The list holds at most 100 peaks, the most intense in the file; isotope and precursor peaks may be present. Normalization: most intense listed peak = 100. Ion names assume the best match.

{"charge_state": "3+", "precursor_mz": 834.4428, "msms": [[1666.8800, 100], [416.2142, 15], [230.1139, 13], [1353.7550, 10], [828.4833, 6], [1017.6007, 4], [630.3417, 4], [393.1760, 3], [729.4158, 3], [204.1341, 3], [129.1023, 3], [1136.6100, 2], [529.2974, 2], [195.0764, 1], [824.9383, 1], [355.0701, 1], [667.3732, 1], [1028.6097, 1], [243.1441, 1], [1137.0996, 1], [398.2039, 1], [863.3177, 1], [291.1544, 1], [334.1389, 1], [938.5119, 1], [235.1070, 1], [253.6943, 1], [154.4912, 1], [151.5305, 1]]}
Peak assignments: 416.2142: y(4), 230.1139: b(2), 1353.7550: y(13), 828.4833: y(8), 630.3417: y(6), 393.1760: b(3), 729.4158: y(7), 204.1341: y(2), 129.1023: y(1)-H2O, 1136.6100: y(21) 2+, 529.2974: y(5), 1028.6097: y(10), 398.2039: y(4)-H2O
Best candidate: TQYAEELANKPDLSIVVTLPDGK (good, 90%)
PTMs: none
Formula: C111H181N27O38
Calculated mass: 2500.3061 Da
Mass error: +0.2 ppm
Explained intensity: 36%
Source protein: threonine--tRNA ligase (LOC113502506, A0A7E5WGS5)
Location: 75-97
Organism: Trichoplusia ni
Measured neutral mass: 2500.307 Da
Residues whose order the peaks leave open: T1-Q2, A4-K10, P11-L13, S14-I15, P20-D21, G22-K23

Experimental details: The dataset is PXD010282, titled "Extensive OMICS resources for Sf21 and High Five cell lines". Species listed for the study: Spodoptera frugiperda and Trichoplusia ni. Recorded for this sample: strain: High Five; material: cells; extract: tryptic peptides, high pH reversed-phase prefractionated; method: MaxQuant Andromeda peak list, HCD FTMS. Peptides were produced with trypsin as the protease. The software merged each recognised isotope cluster into one peak at charge 1.